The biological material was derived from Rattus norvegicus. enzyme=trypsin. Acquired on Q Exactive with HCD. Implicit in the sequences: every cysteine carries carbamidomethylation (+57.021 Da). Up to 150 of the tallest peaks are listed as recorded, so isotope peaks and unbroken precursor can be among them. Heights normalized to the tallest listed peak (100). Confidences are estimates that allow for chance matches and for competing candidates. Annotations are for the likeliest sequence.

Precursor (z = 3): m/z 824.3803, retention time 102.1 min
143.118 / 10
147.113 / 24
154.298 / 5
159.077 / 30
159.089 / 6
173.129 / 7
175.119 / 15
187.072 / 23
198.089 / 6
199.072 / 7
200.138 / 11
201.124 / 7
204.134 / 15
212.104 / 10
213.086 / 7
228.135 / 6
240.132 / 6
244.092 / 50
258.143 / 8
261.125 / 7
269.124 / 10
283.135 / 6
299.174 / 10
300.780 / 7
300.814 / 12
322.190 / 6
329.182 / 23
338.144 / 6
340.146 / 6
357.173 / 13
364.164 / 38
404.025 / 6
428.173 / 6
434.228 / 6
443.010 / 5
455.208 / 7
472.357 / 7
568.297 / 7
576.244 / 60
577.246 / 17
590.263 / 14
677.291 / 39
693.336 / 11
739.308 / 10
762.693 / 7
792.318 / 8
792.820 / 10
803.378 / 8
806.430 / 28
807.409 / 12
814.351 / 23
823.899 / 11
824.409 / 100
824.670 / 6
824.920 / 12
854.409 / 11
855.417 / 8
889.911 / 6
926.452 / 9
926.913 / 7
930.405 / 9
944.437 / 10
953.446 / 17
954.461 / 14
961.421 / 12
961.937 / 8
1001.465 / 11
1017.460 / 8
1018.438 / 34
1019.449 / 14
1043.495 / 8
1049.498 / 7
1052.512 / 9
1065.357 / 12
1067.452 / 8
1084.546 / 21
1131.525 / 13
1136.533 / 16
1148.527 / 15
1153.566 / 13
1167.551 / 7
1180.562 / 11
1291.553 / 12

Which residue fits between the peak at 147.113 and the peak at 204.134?
gap=57.021; residue=glycine (G); residue mass=57.021

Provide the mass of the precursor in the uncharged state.
It comes to 2470.119 Da, via (m/z − 1.00728) × 3.

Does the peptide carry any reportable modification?
Yes, record oxidation on M9.

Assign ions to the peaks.
147.113 y1, 204.134 y2, 364.164 y3, 576.244 y5, 677.291 y6, 814.351 y7, 961.421 y8, 1018.438 y9, 1131.525 y10, 1291.553 y11, 889.911 y15++, 187.072 b2, 244.092 b3, 357.173 b4, 693.336 b7, 953.446 b9, 1052.512 b10, 1180.562 b11, 159.077 a2, 329.182 a4, 200.138 internal VQ-CO, 213.086 internal PD, 228.135 internal VQ, 261.125 internal LM[Oxidation], 322.190 internal AHL, 577.246 y5 isotope, 1019.449 y9 isotope

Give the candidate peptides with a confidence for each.
DAGLQAHLM[Oxidation]VQCLGFHTPDCGK
Certainty: very strong, 99%

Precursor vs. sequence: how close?
The error is 0.0 ppm, given a calculated m/z of 824.3803.

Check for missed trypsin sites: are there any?
No.

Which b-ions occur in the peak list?
b2, b3, b4, b7, b9, b10 and b11.

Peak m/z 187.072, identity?
m/z 187.072 represents b2, namely the first 2 residues (DA), charge 1+.